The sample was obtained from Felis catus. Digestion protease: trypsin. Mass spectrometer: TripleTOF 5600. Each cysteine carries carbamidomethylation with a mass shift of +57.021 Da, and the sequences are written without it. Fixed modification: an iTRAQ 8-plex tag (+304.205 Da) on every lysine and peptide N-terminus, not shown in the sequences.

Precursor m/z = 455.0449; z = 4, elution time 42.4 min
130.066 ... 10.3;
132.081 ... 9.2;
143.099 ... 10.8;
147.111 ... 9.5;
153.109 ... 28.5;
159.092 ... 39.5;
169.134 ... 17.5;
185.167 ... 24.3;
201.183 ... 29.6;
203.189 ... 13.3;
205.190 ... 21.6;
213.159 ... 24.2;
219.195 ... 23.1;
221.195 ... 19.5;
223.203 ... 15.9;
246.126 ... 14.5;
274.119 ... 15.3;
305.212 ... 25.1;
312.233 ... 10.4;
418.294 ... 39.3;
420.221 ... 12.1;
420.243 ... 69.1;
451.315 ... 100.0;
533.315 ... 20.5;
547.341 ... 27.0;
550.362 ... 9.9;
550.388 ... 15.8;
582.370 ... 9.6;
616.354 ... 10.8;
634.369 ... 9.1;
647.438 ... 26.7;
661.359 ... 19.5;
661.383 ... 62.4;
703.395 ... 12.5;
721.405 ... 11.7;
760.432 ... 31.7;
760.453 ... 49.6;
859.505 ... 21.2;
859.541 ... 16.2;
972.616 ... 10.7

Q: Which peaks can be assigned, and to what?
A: 451.315 y1 +K, 550.388 y2 +V, 647.438 y3 +P, 418.294 b1 +I, 547.341 b2 +E, 661.383 b3 +N, 760.453 b4 +V, 859.505 b5 +V, 972.616 b6 +L, 305.212 whole tag

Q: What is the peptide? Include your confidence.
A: IENVVLVVPVK
ID confidence: firm, 99%

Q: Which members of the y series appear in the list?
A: y1, y2 and y3.

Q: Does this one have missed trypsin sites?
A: None were missed.